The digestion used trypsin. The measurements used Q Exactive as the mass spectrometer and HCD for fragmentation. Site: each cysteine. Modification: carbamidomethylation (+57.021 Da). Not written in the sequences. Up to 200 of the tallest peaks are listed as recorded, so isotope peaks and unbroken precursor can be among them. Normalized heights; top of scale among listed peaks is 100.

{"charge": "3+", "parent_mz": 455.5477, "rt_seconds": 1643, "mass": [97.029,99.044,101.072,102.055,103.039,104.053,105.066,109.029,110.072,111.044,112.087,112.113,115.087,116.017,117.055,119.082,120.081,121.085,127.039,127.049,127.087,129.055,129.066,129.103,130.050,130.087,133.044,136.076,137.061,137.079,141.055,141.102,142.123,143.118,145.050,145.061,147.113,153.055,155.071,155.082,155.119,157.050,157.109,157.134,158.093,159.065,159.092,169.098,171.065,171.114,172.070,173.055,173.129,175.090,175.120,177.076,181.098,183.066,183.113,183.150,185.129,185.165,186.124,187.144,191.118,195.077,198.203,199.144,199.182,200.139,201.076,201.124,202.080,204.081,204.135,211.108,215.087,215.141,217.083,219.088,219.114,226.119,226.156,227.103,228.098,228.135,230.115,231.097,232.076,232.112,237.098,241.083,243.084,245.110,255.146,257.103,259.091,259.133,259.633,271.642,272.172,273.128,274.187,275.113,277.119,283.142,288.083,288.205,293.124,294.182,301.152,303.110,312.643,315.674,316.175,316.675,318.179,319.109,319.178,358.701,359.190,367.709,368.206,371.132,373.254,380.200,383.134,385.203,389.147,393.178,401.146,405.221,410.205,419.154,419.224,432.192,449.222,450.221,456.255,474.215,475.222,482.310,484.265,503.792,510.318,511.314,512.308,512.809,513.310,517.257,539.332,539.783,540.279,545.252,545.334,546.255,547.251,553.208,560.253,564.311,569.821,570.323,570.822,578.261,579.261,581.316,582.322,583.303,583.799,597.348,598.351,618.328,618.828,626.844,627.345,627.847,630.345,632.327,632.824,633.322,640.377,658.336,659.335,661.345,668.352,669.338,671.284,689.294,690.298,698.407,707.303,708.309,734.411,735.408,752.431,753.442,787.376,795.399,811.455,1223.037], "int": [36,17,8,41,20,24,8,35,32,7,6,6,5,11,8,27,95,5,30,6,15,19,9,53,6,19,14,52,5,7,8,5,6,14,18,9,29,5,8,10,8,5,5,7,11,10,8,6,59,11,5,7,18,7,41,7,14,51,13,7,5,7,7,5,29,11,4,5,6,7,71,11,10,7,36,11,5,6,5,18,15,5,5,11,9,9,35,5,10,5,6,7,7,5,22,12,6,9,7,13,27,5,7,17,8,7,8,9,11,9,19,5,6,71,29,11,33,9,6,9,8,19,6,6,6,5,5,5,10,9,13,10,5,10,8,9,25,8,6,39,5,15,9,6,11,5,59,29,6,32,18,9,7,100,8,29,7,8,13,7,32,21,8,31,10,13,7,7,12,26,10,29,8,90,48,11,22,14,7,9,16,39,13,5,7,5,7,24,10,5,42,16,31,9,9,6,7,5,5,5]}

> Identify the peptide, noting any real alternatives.
AMRDAIEEMNGK, 0.99

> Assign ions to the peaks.
y1 at 147.113, y2 at 204.135, y3 at 318.179, y4 at 449.222, y5 at 578.261, y6 at 707.303, b3 at 359.190, b4 at 474.215, b5 at 545.252, b5^2 at 273.128, b6 at 658.336, b7 at 787.376, y1-H2O at 129.103, y1-NH3 at 130.087, y2-H2O at 186.124, y3-NH3 at 301.152, y4-NH3 at 432.192, y5-H2O at 560.253, y6-H2O at 689.294, a2 at 175.090, a5 at 517.257, a6 at 630.345, int. RDAI at 456.255, E immonium at 102.055, M immonium at 104.053, R-NH3 immonium at 112.087, y4 iso1 at 450.221, b4 iso1 at 475.222, b5 iso1 at 546.255, y5 iso1 at 579.261, b6 iso1 at 659.335, y6-H2O iso1 at 690.298, y6 iso1 at 708.309

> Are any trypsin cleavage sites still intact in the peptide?
Yes, 1; the enzyme did not cut after R3.